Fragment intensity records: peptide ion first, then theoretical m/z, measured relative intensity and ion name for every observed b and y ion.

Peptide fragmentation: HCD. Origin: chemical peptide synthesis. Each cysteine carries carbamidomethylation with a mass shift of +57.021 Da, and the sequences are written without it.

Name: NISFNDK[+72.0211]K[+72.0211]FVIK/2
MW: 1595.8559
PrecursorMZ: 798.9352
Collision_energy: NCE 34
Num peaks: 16
147.113 41 y1
228.134 74 b2
260.197 35 y2
315.166 20 b3
359.265 23 y3
506.334 47 y4
568.322 2 y8^2
641.856 2 y9^2
685.372 2 y10^2
691.305 3 b6
706.450 38 y5
906.566 34 y6
1021.593 30 y7
1135.636 64 y8
1282.704 34 y9
1369.736 100 y10

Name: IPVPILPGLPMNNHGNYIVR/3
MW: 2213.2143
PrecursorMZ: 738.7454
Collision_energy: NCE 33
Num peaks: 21
175.119 13 y1
211.144 100 b2
274.187 4 y2
310.213 13 b3
407.265 4 b4
520.349 5 b5
657.822 51 y11^2
664.378 3 y5
714.364 9 y12^2
721.399 16 y6
742.875 6 y13^2
787.508 3 b8
791.401 84 y14^2
847.943 17 y15^2
858.458 7 y7
953.012 7 y17^2
972.501 5 y8
1086.544 9 y9
1217.584 4 y10
1314.637 43 y11
1581.795 18 y14

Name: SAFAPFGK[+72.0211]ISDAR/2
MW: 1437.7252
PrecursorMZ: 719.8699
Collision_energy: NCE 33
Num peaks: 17
159.076 7 b2
175.119 8 y1
246.156 28 y2
306.145 38 b3
361.183 2 y3
377.182 5 b4
448.215 7 y4
483.256 1 y8^2
531.783 25 y9^2
561.299 8 y5
567.301 5 y10^2
761.415 4 y6
818.437 24 y7
965.505 17 y8
1062.558 100 y9
1133.595 13 y10
1280.663 3 y11

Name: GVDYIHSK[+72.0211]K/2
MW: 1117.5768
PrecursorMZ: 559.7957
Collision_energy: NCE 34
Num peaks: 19
147.113 19 y1
157.097 49 b2
272.124 62 b3
286.164 12 y4^2
342.706 9 y5^2
347.229 30 y2
424.237 11 y6^2
434.261 60 y3
435.187 15 b4
481.751 31 y7^2
531.285 4 y8^2
548.271 3 b5
571.320 100 y4
684.404 51 y5
685.330 6 b6
772.362 3 b7
847.467 34 y6
962.494 98 y7
972.479 3 b8

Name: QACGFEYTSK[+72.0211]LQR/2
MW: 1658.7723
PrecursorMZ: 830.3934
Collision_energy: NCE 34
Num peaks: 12
175.119 45 y1
200.103 16 b2
303.178 17 y2
416.262 17 y3
417.155 11 b4
616.378 13 y4
703.410 47 y5
804.457 71 y6
967.521 100 y7
1096.563 96 y8
1243.632 33 y9
1300.653 71 y10

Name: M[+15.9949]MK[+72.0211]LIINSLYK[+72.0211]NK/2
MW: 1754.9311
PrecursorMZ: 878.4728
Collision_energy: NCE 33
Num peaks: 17
147.113 7 y1
261.156 22 y2
279.083 36 b2
461.272 42 y3
479.199 100 b3
592.283 37 b4
624.335 39 y4
705.367 12 b5
737.419 9 y5
818.451 3 b6
824.451 23 y6
938.494 48 y7
1019.526 5 b8
1051.578 70 y8
1164.662 50 y9
1277.746 28 y10
1477.862 22 y11

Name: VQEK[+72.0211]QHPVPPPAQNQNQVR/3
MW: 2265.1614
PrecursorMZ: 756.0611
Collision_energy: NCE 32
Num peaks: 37
175.119 20 y1
228.134 31 b2
274.187 8 y2
357.177 1 b3
402.246 1 y3
411.709 10 b6^2
443.728 2 y7^2
460.235 4 b7^2
479.247 2 y8^2
509.769 15 b8^2
516.289 4 y4
527.773 6 y9^2
557.293 4 b4
558.296 16 b9^2
576.299 65 y10^2
624.826 100 y11^2
644.347 5 y5
685.352 2 b5
690.867 2 b12^2
722.886 2 y13^2
758.390 12 y6
822.410 13 b6
886.449 12 y7
919.463 6 b7
955.503 1 y16^2
957.486 11 y8
1018.532 45 b8
1020.024 16 y17^2
1054.539 36 y9
1084.054 1 y18^2
1115.584 2 b9
1151.592 18 y10
1212.637 1 b10
1248.644 29 y11
1347.713 1 y12
1380.727 2 b12
1444.766 6 y13

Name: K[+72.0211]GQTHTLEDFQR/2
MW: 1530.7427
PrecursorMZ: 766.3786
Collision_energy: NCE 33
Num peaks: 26
175.119 28 y1
258.145 24 b2
303.178 8 y2
386.203 35 b3
450.246 80 y3
487.251 12 b4
523.257 13 y8^2
541.759 5 b9^2
565.273 34 y4
573.781 7 y9^2
624.310 23 b5
637.810 4 y10^2
666.321 22 y11^2
694.315 36 y5
725.358 17 b6
807.400 56 y6
838.442 8 b7
908.447 100 y7
967.484 10 b8
1045.506 80 y8
1082.511 20 b9
1146.554 55 y9
1229.580 4 b10
1274.612 6 y10
1331.634 14 y11
1357.638 5 b11

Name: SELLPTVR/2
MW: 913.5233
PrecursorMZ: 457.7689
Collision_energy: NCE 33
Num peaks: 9
175.119 33 y1
217.082 78 b2
236.648 9 y4^2
274.187 2 y2
330.166 25 b3
375.235 4 y3
472.288 100 y4
585.372 30 y5
698.456 42 y6

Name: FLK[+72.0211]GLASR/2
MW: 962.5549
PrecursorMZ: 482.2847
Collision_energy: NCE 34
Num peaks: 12
175.119 13 y1
261.160 6 b2
262.151 4 y2
333.188 10 y3
352.208 9 y6^2
408.751 4 y7^2
446.272 8 y4
461.276 7 b3
503.294 87 y5
518.297 1 b4
703.410 100 y6
816.494 16 y7

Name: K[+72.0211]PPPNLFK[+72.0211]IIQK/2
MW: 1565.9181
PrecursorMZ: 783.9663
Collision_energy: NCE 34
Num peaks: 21
147.113 25 y1
275.171 13 y2
298.176 25 b2
388.255 12 y3
395.229 22 b3
433.742 3 b7^2
501.340 5 y4
533.800 4 b8^2
586.856 8 y9^2
635.382 98 y10^2
683.908 40 y11^2
701.456 9 y5
848.524 10 y6
866.477 15 b7
961.608 5 y7
1066.593 6 b8
1075.651 10 y8
1172.704 32 y9
1179.677 7 b9
1269.757 100 y10
1366.809 5 y11

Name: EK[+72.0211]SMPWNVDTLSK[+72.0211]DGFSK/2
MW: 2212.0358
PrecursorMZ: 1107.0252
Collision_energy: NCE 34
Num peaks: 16
147.113 19 y1
234.145 26 y2
330.166 68 b2
381.213 13 y3
417.198 100 b3
438.235 66 y4
553.262 39 y5
753.378 35 y6
840.410 88 y7
953.494 26 y8
1054.542 40 y9
1169.568 93 y10
1268.637 32 y11
1382.680 35 y12
1568.759 13 y13
1665.812 76 y14

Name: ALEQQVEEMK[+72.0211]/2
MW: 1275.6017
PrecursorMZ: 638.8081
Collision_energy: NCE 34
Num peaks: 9
185.128 93 b2
314.171 22 b3
442.230 16 b4
479.217 43 y3
608.260 100 y4
707.328 65 y5
835.387 62 y6
963.445 21 y7
1092.488 96 y8

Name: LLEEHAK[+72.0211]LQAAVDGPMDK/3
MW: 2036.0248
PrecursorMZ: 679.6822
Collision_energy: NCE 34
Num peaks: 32
147.113 13 y1
227.175 21 b2
262.140 24 y2
356.218 3 b3
381.179 2 y7^2
393.180 4 y3
447.240 21 b7^2
490.233 24 y4
503.782 7 b8^2
547.254 100 y5
567.811 11 b9^2
603.330 10 b10^2
622.320 10 b5
638.848 2 b11^2
662.281 72 y6
693.357 17 b6
761.350 52 y7
774.407 2 b14^2
776.893 5 y14^2
832.387 52 y8
893.473 75 b7
903.424 52 y9
905.936 6 y16^2
962.478 5 y17^2
1006.557 40 b8
1031.483 11 y10
1134.615 12 b9
1144.567 9 y11
1205.652 8 b10
1276.690 6 b11
1344.683 4 y12
1415.720 3 y13